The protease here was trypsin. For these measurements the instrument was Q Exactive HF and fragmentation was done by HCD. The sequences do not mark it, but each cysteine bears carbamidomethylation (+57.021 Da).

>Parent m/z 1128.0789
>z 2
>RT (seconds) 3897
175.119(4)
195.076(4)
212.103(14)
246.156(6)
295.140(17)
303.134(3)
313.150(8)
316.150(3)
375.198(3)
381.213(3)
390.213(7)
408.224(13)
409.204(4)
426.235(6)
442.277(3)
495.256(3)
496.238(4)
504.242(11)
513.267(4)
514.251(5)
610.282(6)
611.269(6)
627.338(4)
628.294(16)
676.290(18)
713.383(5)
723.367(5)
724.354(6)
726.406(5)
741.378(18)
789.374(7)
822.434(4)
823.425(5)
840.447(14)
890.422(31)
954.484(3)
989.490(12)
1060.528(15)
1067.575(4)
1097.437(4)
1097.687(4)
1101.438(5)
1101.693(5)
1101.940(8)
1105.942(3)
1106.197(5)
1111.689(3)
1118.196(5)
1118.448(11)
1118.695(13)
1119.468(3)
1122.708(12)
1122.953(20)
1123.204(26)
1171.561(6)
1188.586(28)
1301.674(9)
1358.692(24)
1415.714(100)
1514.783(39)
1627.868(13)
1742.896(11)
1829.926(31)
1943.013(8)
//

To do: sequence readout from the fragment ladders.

Precursor m/z 1128.0789, charge 2+, neutral mass 2254.143 Da.

The y series goes from the C-terminus, and its starting value is water plus a proton (19.018):
y1 175.119: +156.101 = R
y2 246.156: +71.037 = A
y3 375.198: +129.042 = E
y4 504.242: +129.044 = E
y6 676.290: +172.048 = a mass that would fit D + G
y7 789.374: +113.084 = L/I
y8 890.422: +101.048 = T
y9 989.490: +99.068 = V
y10 1060.528: +71.038 = A
y11 1188.586: +128.058 = Q
y12 1301.674: +113.088 = L/I
y13 1358.692: +57.018 = G
y14 1415.714: +57.022 = G
y15 1514.783: +99.069 = V
y16 1627.868: +113.085 = L/I
y17 1742.896: +115.028 = D
y18 1829.926: +87.030 = S
y19 1943.013: +113.087 = L/I
Delta (MH+ - last y): 312.14 = an open gap

b ions, from the N-terminus, starting at a proton (1.007):
b2 212.103: +211.096 = a mass that would fit N + P
b3 313.150: +101.047 = T
b4 426.235: +113.085 = L/I
b5 513.267: +87.032 = S
b6 628.294: +115.027 = D
b7 741.378: +113.084 = L/I
b8 840.447: +99.069 = V
b? 954.484: +114.037 = maybe N, or G + G
b? 1067.575: +113.091 = L/I

Together the steps give <211.096>TLSDLVGGLQAVTL<172.048>EEAR, with each open stretch written as its mass. Read L as L or I.

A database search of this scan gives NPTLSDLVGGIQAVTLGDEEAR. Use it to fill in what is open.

NP weighs 211.096, for the gap of 211.096.
GD weighs 172.048, for the gap of 172.048.
Total: 2254.144 Da calculated, 2254.143 Da from the precursor.

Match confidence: firm, 99%
Marked peaks:
175.119	y1
246.156	y2
375.198	y3
504.242	y4
676.290	y6
789.374	y7
890.422	y8
989.490	y9
1060.528	y10
1188.586	y11
1301.674	y12
1358.692	y13
1415.714	y14
1514.783	y15
1627.868	y16
1742.896	y17
1829.926	y18
1943.013	y19
212.103	b2
313.150	b3
426.235	b4
513.267	b5
628.294	b6
741.378	b7
840.447	b8
954.484	b10
1067.575	b11
1171.561	y11-NH3
195.076	b2-NH3
295.140	b3-H2O
408.224	b4-H2O
409.204	b4-NH3
495.256	b5-H2O
496.238	b5-NH3
610.282	b6-H2O
611.269	b6-NH3
723.367	b7-H2O
724.354	b7-NH3
822.434	b8-H2O
823.425	b8-NH3
713.383	a7
316.150	internal-LSD
514.251	internal-PTLSD
627.338	internal-PTLSDL